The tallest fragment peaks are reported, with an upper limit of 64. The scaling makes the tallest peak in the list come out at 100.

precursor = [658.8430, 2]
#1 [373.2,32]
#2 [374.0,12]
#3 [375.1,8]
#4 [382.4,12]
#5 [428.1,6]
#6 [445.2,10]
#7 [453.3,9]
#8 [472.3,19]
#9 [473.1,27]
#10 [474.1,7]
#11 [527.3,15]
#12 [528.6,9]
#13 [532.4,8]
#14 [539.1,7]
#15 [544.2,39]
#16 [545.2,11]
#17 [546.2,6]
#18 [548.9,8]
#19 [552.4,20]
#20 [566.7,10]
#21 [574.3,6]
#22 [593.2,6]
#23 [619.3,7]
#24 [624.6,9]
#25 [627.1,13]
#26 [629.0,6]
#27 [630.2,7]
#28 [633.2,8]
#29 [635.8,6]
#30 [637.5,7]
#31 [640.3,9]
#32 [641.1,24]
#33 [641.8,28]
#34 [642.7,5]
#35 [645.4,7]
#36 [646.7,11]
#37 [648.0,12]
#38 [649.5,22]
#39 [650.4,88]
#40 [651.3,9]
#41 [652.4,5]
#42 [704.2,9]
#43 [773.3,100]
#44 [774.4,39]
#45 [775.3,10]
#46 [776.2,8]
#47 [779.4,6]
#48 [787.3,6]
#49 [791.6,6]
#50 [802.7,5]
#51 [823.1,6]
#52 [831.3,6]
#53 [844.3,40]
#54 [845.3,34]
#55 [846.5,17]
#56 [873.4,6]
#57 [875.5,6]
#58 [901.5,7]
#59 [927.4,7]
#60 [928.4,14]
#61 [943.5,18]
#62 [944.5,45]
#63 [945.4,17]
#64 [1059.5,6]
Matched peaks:
373.2,y3
472.3,y4
619.3,y5
773.3,y7
844.3,y8
943.5,y9
552.4,y10++
473.1,b4
544.2,b5
944.5,b9
527.3,b5-NH3
927.4,b9-NH3
445.2,a4
474.1,b4 M+1
545.2,b5 M+1
774.4,y7 M+1
945.4,b9 M+1
Proposed sequence: VNC(cam)VAPGFVPTR
Match probability: 0.99
Mods: carbamidomethylation on C3
Formula: C58H93N17O16S
Mass error: +0.6 ppm
Bond coverage: 7 of 11
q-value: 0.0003
Source protein: Uncharacterized protein (KP509_01G052800, A0A8T2VGK5)
Location: 184-195
Taxon: Ceratopteris richardii
Measured neutral mass: 1315.671 Da
Stretches of unproven order: V1-N2, P6-G7, P10-R12

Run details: The specimen is from Ceratopteris richardii. The sample: run type: fraction series; material: frond extract; extract: native extract, size exclusion chromatography. The digest was prepared with trypsin. Instrument: Orbitrap Fusion. Low-resolution MS/MS; allow 0.5 m/z on fragment masses.